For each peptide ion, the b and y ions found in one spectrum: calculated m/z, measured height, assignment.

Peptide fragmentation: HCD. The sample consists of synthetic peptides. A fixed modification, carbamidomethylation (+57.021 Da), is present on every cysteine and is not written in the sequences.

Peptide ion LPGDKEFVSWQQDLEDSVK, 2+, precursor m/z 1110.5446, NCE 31
147.113 : 31 y1
211.144 : 16 b2
246.181 : 14 y2
268.166 : 2 b3
333.213 : 70 y3
383.193 : 40 b4
448.240 : 58 y4
511.287 : 41 b5
577.283 : 38 y5
640.330 : 43 b6
690.367 : 49 y6
765.865 : 9 b13^2
787.398 : 50 b7
805.394 : 38 y7
822.407 : 3 b14^2
886.467 : 100 b8
919.452 : 18 y15^2
933.452 : 34 y8
944.442 : 5 b16^2
973.499 : 21 b9
976.965 : 4 y16^2
1005.476 : 20 y17^2
1054.003 : 62 y18^2
1061.511 : 39 y9
1159.578 : 23 b10
1247.590 : 35 y10
1287.637 : 12 b11
1334.622 : 89 y11
1415.695 : 10 b12
1433.691 : 30 y12
1530.722 : 5 b13
1580.759 : 20 y13
1709.802 : 5 y14

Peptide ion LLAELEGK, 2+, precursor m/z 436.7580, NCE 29
147.113 : 2 y1
204.134 : 16 y2
227.175 : 19 b2
298.213 : 2 b3
323.674 : 1 y6^2
333.177 : 10 y3
380.216 : 1 y7^2
427.255 : 2 b4
446.261 : 14 y4
575.304 : 11 y5
646.341 : 100 y6
759.425 : 24 y7

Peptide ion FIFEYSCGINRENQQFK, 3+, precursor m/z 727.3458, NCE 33
147.113 : 97 y1
261.160 : 87 b2
294.181 : 62 y2
408.228 : 20 b3
422.240 : 18 y3
537.271 : 18 b4
740.852 : 48 y12^2
822.383 : 77 y13^2
886.905 : 42 y14^2
960.439 : 100 y15^2
1063.528 : 21 y8
1233.633 : 20 y10
1480.696 : 30 y12

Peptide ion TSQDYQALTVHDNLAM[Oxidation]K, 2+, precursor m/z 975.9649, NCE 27
294.148 : 31 y2
365.185 : 34 y3
432.173 : 42 b4
478.269 : 8 y4
592.312 : 13 y5
595.236 : 27 b5
707.339 : 30 y6
723.294 : 22 b6
760.382 : 31 y13^2
794.332 : 31 b7
817.896 : 18 y14^2
829.394 : 12 b15^2
844.398 : 68 y7
881.925 : 27 y15^2
902.912 : 11 b16^2
907.416 : 22 b8
943.467 : 69 y8
1008.463 : 11 b9
1044.514 : 100 y9
1157.598 : 58 y10
1228.635 : 77 y11
1244.591 : 18 b11
1356.694 : 28 y12
1359.618 : 18 b12
1634.784 : 10 y14
1657.782 : 22 b15

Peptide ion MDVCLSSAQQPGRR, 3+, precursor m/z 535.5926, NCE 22
175.119 : 1 y1
243.151 : 1 y4^2
247.075 : 42 b2
307.180 : 1 y5^2
346.143 : 14 b3
371.209 : 1 y6^2
406.728 : 2 y7^2
450.244 : 8 y8^2
485.294 : 1 y4
493.760 : 44 y9^2
506.174 : 5 b4
550.302 : 54 y10^2
619.258 : 3 b5
630.317 : 100 y11^2
679.852 : 73 y12^2
706.290 : 1 b6
737.365 : 67 y13^2
793.322 : 1 b7

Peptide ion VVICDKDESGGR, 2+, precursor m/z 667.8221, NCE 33
175.119 : 3 y1
199.144 : 52 b2
232.140 : 1 y2
289.162 : 3 y3
312.228 : 8 b3
374.683 : 2 y7^2
376.194 : 12 y4
432.196 : 2 y8^2
472.259 : 1 b4
505.237 : 19 y5
512.212 : 54 y9^2
523.745 : 1 b9^2
568.754 : 100 y10^2
587.286 : 2 b5
618.288 : 28 y11^2
620.263 : 22 y6
715.381 : 1 b6
748.358 : 23 y7
830.408 : 3 b7
863.385 : 32 y8
959.450 : 1 b8
1023.416 : 55 y9
1046.482 : 1 b9
1136.500 : 43 y10
1235.568 : 2 y11

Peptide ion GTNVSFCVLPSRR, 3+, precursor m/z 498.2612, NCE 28
159.076 : 6 b2
175.119 : 3 y1
258.156 : 2 y4^2
273.119 : 6 b3
314.698 : 1 y5^2
364.232 : 1 y6^2
372.188 : 2 b4
444.248 : 7 y7^2
515.305 : 3 y4
517.782 : 23 y8^2
561.298 : 100 y9^2
610.832 : 33 y10^2
628.389 : 1 y5
659.832 : 9 b12^2
667.854 : 65 y11^2

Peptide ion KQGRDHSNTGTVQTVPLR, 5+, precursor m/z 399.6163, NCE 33
175.119 : 42 y1
193.132 : 12 y3^2
242.666 : 1 y4^2
257.161 : 1 b2
270.472 : 1 b7^3
288.203 : 12 y2
293.159 : 1 b5^2
308.486 : 1 b8^3
314.182 : 2 b3
342.169 : 2 b9^3
361.176 : 2 b10^3
361.688 : 2 b6^2
385.256 : 100 y3
394.859 : 3 b11^3
405.204 : 1 b7^2
427.881 : 1 b12^3
462.226 : 6 b8^2
484.324 : 5 y4
512.750 : 4 b9^2
541.260 : 15 b10^2
585.372 : 8 y5
591.784 : 26 b11^2
641.318 : 8 b12^2
705.348 : 2 b13^2
722.369 : 1 b6
809.401 : 1 b7
923.444 : 1 b8

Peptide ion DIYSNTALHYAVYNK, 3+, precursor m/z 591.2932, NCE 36
131.081 : 2 y2^2
147.113 : 64 y1
229.118 : 82 b2
261.156 : 100 y2
392.182 : 8 b3
424.219 : 72 y3
447.727 : 25 y7^2
504.269 : 7 y8^2
523.287 : 30 y4
539.788 : 6 y9^2
590.311 : 17 y10^2
594.325 : 43 y5
647.333 : 16 y11^2
690.849 : 34 y12^2
757.388 : 66 y6
772.381 : 31 y13^2
894.447 : 78 y7
1007.531 : 36 y8
1078.568 : 24 y9
1179.616 : 13 y10
1293.659 : 4 y11

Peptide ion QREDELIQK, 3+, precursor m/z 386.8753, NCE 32
147.113 : 58 y1
194.631 : 7 y3^2
207.608 : 1 b3^2
251.173 : 3 y4^2
265.122 : 6 b4^2
275.171 : 65 y2
285.167 : 11 b2
329.643 : 4 b5^2
388.255 : 94 y3
414.210 : 13 b3
501.340 : 31 y4
515.780 : 4 y8^2
529.237 : 94 b4
630.382 : 3 y5
658.279 : 100 b5
745.409 : 1 y6
771.363 : 23 b6
884.447 : 5 b7
1012.506 : 1 b8

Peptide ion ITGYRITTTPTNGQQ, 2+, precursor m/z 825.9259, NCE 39
147.076 : 100 y1
215.139 : 30 b2
591.325 : 64 b5
644.300 : 40 y6
805.457 : 16 b7
906.504 : 26 b8
1007.552 : 86 b9
1205.652 : 22 b11
1319.695 : 25 b12
1376.717 : 13 b13

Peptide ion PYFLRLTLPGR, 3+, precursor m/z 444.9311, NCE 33
165.100 : 1 y3^2
175.119 : 6 y1
232.140 : 1 y2
261.123 : 5 b2
329.193 : 10 y3
339.192 : 1 b5^2
395.734 : 1 b6^2
406.759 : 2 y7^2
408.192 : 1 b3
442.277 : 3 y4
446.258 : 1 b7^2
463.301 : 8 y8^2
502.800 : 1 b8^2
536.835 : 65 y9^2
543.325 : 5 y5
618.367 : 100 y10^2
656.409 : 7 y6
677.377 : 1 b5
891.509 : 1 b7